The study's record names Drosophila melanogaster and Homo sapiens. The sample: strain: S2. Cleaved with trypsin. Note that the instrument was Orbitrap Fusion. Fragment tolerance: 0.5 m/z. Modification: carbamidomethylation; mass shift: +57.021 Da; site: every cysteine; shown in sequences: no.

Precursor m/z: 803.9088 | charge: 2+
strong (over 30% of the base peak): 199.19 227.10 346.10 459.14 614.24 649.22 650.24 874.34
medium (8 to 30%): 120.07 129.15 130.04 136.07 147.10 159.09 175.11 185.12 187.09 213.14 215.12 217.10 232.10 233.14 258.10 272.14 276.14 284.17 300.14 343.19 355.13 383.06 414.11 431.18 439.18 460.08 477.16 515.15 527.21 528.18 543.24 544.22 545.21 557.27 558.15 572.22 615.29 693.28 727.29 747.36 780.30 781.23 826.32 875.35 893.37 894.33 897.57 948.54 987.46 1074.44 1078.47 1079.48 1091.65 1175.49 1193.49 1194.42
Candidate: SESQTSIFLGPLDGR
How sure: very high, 99%
Monoisotopic mass: 1605.7999 Da; Mass error: +2.0 ppm; Residues the ladder does not order: S1-E2, S3-Q4, P11-D13
Assignments:
120.07: Imm-F
175.11: y1
217.10: b2
232.10: y2
276.14: a3
414.11: b4-H2O
515.15: b5-H2O
557.27: y5
614.24: y6
615.29: y6 iso1
727.29: y7
874.34: y8
875.35: y8 iso1
987.46: y9
1074.44: y10
1175.49: y11